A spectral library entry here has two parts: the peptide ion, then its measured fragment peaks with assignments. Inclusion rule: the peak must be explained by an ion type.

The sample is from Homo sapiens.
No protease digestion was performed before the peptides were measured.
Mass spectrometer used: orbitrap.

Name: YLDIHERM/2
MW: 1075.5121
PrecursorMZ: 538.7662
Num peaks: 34
84.045 2 imm(E-H2O)
86.097 24 imm(L/I)
88.040 1 imm(D)
104.053 1 imm(M)
110.072 12 imm(H)
136.076 100 imm(Y)
201.124 7 internal-LD-CO
223.156 1 internal-IH-CO
229.119 4 internal-LD
249.099 1 internal-HE-H2O
249.161 65 a2+
251.151 3 internal-IH
267.109 4 internal-HE
277.156 14 b2+
286.635 18 y4++
306.161 9 y2+
343.177 13 y5++
366.179 4 internal-DIH
380.194 1 internal-IHE
392.182 19 b3+
400.691 12 y6++
435.203 13 y3+
448.226 1 y7-H2O++
457.233 14 y7++
529.762 2 precursor-H2O++
530.253 2 precursor-NH3++
555.235 4 y4-NH3+
572.263 39 y4+
668.320 2 y5-NH3+
685.347 32 y5+
783.346 5 y6-NH3+
800.375 66 y6+
896.432 1 y7-NH3+
913.456 10 y7+
Estimated confidence: near certain

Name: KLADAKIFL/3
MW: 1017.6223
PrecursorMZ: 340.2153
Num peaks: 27
84.082 46 imm(K-NH3)
86.097 100 imm(L/I)
101.108 2 a1+
120.081 43 imm(F)
132.102 21 y1+
200.140 3 internal-AK
224.177 3 b2-H2O+
225.160 2 b2-NH3+
242.187 3 b2+
261.160 2 y2-H2O+
279.172 3 y2+
285.230 2 a3+
295.214 3 b3-H2O+
300.157 2 internal-LAD
313.224 4 b3+
361.732 4 b7-H2O++
362.223 2 b7-NH3++
410.241 2 b4-H2O+
428.252 7 b4+
471.293 3 a5+
481.279 4 b5-H2O+
499.288 8 b5+
609.377 2 b6-H2O+
627.385 10 b6+
722.464 2 b7-H2O+
740.470 5 b7+
759.443 2 y7-H2O+
Estimated confidence: near certain

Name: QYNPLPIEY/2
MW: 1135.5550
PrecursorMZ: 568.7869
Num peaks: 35
84.044 14 imm(E-H2O)
86.097 60 imm(L/I)
87.056 4 imm(N)
101.071 8 a1+
102.055 19 imm(E)
136.076 89 imm(Y)
182.082 100 y1+
183.150 70 internal-PL-CO
211.145 45 internal-PL
212.103 7 internal-NP
215.140 5 internal-IE-CO
243.134 11 internal-IE
275.104 13 b2-NH3+
278.115 5 internal-YN
292.130 25 b2+
293.114 90 y2-H2O+
308.196 6 internal-PLP
311.124 6 y2+
325.187 15 internal-NPL
340.188 43 internal-PIE
388.161 18 b3-H2O+
389.146 30 b3-NH3+
406.173 35 b3+
421.283 5 internal-PLPI
485.215 11 b4-H2O+
486.199 19 b4-NH3+
503.225 26 b4+
521.262 11 y4+
550.321 9 internal-PLPIE
588.318 13 a5+
598.299 19 b5-H2O+
599.287 18 b5-NH3+
616.310 47 b5+
696.334 7 b6-NH3+
713.362 10 b6+
Estimated confidence: near certain

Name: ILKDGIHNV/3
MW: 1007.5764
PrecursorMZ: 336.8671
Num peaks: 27
72.082 20 imm(V)
84.082 13 imm(K-NH3)
86.097 100 imm(L/I)
88.040 2 imm(D)
110.072 12 imm(H)
118.087 3 y1+
199.181 7 a2+
215.103 4 y2-NH3+
227.177 2 b2+
232.131 5 y2+
242.187 5 internal-LK
244.130 2 internal-KD
252.110 5 internal-HN
308.172 2 internal-GIH
352.163 2 y3-NH3+
357.215 2 internal-LKD
369.190 13 y3+
383.199 4 y7-NH3++
389.238 1 b7++
391.712 9 y7++
423.199 11 internal-DGIH
539.295 7 y5+
637.298 4 y6-NH3+
654.322 22 y6+
782.414 5 y7+
877.489 3 y8-H2O+
895.501 10 y8+
Estimated confidence: near certain

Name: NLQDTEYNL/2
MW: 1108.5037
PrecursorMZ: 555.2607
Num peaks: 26
84.045 9 imm(E-H2O)
86.097 100 imm(L/I)
87.056 16 a1+
88.040 9 imm(D)
101.072 11 imm(Q)
102.056 6 imm(E)
132.102 20 y1+
136.076 70 imm(Y)
200.140 38 a2+
228.136 11 b2+
229.119 11 y2-NH3+
231.097 4 internal-TE
242.150 4 internal-LQ
244.093 7 internal-QD
246.146 9 y2+
278.113 7 internal-YN
327.129 6 internal-QDT-H2O
339.167 5 b3-NH3+
345.141 4 internal-QDT
356.193 11 b3+
357.180 4 internal-LQD
471.221 7 b4+
474.182 4 internal-QDTE
572.264 5 b5+
684.284 4 b6-NH3+
701.310 5 b6+
Estimated confidence: near certain

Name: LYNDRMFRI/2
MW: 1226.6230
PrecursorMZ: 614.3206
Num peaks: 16
86.094 6 imm(L/I)
120.082 2 imm(F)
136.076 14 imm(Y)
249.160 12 a2+
271.178 1 y2-NH3+
277.155 2 b2+
361.711 10 y5++
549.265 2 y8-NH3++
557.778 100 y8++
566.314 2 y4+
605.806 3 precursor-NH3++
705.393 2 y5-NH3+
820.416 2 y6-NH3+
912.445 1 a7+
934.460 9 y7-NH3+
940.433 3 b7+
Estimated confidence: near certain